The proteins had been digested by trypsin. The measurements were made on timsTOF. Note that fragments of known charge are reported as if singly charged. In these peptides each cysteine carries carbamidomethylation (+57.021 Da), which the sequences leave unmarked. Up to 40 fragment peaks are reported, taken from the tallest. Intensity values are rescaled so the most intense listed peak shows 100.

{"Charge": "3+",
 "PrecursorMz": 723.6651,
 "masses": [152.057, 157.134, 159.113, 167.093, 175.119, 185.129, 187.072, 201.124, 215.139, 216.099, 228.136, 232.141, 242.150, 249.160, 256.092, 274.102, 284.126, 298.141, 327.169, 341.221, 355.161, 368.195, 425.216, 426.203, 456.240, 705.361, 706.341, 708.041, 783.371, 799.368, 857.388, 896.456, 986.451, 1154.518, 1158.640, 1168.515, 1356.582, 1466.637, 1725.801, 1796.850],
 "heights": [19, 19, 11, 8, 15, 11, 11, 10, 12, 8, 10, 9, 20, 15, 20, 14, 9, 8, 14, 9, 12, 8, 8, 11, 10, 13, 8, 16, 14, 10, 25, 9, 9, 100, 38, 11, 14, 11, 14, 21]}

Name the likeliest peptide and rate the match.
- ADSVAGAIQSDPAEGSQESHGR, almost certain

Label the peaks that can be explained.
- 1154.518: y11
- 857.388: y8
- 1796.850: y18
- 256.092: b3-H2O
- 242.150: internal IQ
- 157.134: internal AI-CO
- 175.119: y1
- 1356.582: y13
- 1725.801: y17
- 274.102: b3
- 355.161: b4-H2O
- 187.072: b2
- 1466.637: y14-H2O
- 426.203: b5-H2O
- 185.129: internal AI
- 228.136: internal VAG
- 799.368: y15²⁺
- 456.240: y4
- 232.141: y2
- 284.126: internal DPA
- 216.099: internal QS
- 298.141: internal PAE

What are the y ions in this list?
y1, y2, y4, y8, y11, y13, y15, y17 and y18.